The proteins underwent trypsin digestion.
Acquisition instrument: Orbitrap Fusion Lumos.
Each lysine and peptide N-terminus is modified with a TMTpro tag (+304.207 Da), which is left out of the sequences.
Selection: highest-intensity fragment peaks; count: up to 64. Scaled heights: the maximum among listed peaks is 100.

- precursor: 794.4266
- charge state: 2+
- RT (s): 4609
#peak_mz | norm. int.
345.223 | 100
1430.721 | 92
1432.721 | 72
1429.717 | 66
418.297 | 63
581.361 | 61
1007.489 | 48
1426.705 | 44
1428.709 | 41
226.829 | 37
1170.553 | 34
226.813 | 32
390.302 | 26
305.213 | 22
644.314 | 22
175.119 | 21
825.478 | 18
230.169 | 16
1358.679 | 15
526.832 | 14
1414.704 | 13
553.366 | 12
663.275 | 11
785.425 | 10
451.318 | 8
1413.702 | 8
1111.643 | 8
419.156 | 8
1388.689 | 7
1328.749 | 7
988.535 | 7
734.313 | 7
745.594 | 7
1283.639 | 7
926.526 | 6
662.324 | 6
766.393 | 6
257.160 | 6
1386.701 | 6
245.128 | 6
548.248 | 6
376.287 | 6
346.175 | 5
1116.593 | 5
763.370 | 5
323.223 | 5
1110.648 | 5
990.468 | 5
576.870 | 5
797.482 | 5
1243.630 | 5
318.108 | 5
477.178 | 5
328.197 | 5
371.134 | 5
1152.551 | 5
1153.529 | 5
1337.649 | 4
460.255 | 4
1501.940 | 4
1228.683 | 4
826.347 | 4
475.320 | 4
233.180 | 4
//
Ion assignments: 175.12 -> y1 | 245.13 -> int. PF | 257.16 -> y2-NH3 | 305.21 -> intact tag | 318.11 -> int. W[Oxidation]D | 328.20 -> y3-NH3 | 345.22 -> y3 | 346.18 -> int. PFT | 390.30 -> a1 | 418.30 -> b1 | 419.16 -> int. TW[Oxidation]D | 460.26 -> y4 | 548.25 -> int. PFTW[Oxidation] | 553.37 -> a2 | 581.36 -> b2 | 644.31 -> y5-H2O | 662.32 -> y5 | 663.28 -> int. PFTW[Oxidation]D | 734.31 -> int. PFTW[Oxidation]DA | 763.37 -> y6 | 785.43 -> precursor-H2O^2 | 797.48 -> a4 | 825.48 -> b4 | 926.53 -> b5 | 990.47 -> y8-NH3 | 1007.49 -> y8 | 1152.55 -> y9-H2O | 1153.53 -> y9-NH3 | 1170.55 -> y9 | 1243.63 -> b7
Call: LYPFTW[Oxidation]DAVR (prob. 90%)
Calculated mass: 1586.8418 Da
Bonds covered: 7 of 9
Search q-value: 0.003
From protein: Maltose/maltodextrin-binding periplasmic protein (malE, P0AEX9)
Taxon: Escherichia coli
Neutral mass: 1586.839 Da